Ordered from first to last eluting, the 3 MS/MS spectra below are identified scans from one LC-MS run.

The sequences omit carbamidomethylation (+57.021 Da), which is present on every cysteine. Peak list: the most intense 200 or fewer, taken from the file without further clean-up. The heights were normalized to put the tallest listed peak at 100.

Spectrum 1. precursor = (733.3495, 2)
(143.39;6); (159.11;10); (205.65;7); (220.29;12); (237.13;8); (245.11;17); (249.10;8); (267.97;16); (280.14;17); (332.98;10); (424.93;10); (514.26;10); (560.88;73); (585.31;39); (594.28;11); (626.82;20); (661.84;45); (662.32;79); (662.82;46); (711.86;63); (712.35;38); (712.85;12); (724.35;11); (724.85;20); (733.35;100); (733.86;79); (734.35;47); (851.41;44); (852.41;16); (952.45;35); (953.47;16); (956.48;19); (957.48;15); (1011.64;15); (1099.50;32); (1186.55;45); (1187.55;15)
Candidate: (carb)-VHSFTHEAPNQR
How sure: 90%
Protein match: tRNA (34-2'-O)-methyltransferase regulator WDR6 (WDR6, Q9NNW5) | Neutral mass: 1464.684 Da
Explained peaks: b2 (280.14), y5 (585.31), prec(2+) (733.35), prec(2+) 13C (733.86), prec(2+) 13C2 (734.35), y7 (851.41), y7 13C (852.41), y8 (952.45), y10 (1186.55), y10 13C (1187.55)

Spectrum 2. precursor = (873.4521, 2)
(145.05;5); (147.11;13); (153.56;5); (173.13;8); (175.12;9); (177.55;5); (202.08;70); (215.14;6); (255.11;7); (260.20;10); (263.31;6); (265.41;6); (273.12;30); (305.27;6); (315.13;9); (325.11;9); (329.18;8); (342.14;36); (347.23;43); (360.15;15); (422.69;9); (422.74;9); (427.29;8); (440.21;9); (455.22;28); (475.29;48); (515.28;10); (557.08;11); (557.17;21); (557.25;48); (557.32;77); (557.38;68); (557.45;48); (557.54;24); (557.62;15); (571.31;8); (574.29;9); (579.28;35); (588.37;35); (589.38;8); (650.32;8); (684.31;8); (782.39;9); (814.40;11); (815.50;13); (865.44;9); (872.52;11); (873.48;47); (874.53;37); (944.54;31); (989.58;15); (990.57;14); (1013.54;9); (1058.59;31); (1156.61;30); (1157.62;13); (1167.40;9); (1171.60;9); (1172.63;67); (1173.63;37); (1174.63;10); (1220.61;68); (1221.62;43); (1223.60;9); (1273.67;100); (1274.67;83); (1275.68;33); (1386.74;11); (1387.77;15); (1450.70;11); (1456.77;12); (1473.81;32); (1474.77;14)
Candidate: SNASLTNNQ(deam)NLIQSLK
How sure: 90%
Not ruled out: SNASLTNN(deam)QNLIQSLK - 5%
Protein match: Nucleoprotein TPR (TPR, P12270) | Neutral mass: 1744.890 Da
Explained peaks (first sequence): y1 (147.11), b2 (202.08), int. LT (215.14), b3-H2O (255.11), y2 (260.20), b3 (273.12), int. LTN (329.18), b4-H2O (342.14), y3 (347.23), b4 (360.15), b5-H2O (455.22), y4 (475.29), b6-NH3 (557.25), b6 (574.29), y5 (588.37), y5 13C (589.38), y7 (815.50), y8 (944.54), y9 (1058.59), y10 (1172.63), y10 13C (1173.63), y10 13C2 (1174.63), y11 (1273.67), y11 13C (1274.67), y11 13C2 (1275.68), y12 (1386.74), y13-NH3 (1456.77)

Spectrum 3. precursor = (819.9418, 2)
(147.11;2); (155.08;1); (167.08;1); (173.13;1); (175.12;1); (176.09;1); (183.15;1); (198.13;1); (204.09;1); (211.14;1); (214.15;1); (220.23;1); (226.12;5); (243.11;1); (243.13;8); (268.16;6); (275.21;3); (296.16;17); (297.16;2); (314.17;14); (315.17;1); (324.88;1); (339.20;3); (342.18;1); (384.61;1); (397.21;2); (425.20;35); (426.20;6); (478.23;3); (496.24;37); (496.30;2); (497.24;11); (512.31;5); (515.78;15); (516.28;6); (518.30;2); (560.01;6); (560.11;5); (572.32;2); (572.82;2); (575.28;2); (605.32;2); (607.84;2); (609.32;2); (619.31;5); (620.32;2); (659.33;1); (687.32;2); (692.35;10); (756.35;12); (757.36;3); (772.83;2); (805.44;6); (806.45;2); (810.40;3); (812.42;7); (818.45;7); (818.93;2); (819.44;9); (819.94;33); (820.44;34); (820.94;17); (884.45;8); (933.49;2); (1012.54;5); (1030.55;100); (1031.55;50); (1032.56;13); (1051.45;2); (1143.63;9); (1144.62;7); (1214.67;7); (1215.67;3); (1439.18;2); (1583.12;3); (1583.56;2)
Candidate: (pyro)-QALEALPQLSSGADKK
How sure: 99%
Protein match: Exocyst complex component 2 (EXOC2, Q96KP1) | Neutral mass: 1637.869 Da
Explained peaks: y1 (147.11), a2 (155.08), int. LP-CO (183.15), int. LP (211.14), int. PQ (226.12), int. LE (243.13), a3 (268.16), y2 (275.21), b3 (296.16), b3 13C (297.16), int. ALE (314.17), int. ALE 13C (315.17), int. LPQ (339.20), a4 (397.21), b4 (425.20), b4 13C (426.20), b5-H2O (478.23), b5 (496.24), b5 13C (497.24), y10(2+) (515.78), y10(2+) 13C (516.28), y5 (518.30), y11(2+) (572.32), y11(2+) 13C (572.82), y6 (605.32), y12(2+) (607.84), b6 (609.32), y7 (692.35), y8 (805.44), y8 13C (806.45), prec(2+) (819.94), prec(2+) 13C (820.44), prec(2+) 13C2 (820.94), y9 (933.49), y10-H2O (1012.54), y10 (1030.55), y10 13C (1031.55), y10 13C2 (1032.56), y11 (1143.63), y12 (1214.67), y12 13C (1215.67)

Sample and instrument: Material from Homo sapiens was analysed. Experimental condition: strain: NB4; material: cells; medium: RPMI-1640; method: label-free nanoLC-MS/MS, Q Exactive, Top10 HCD. Cleaved with trypsin. Dissociation method: HCD.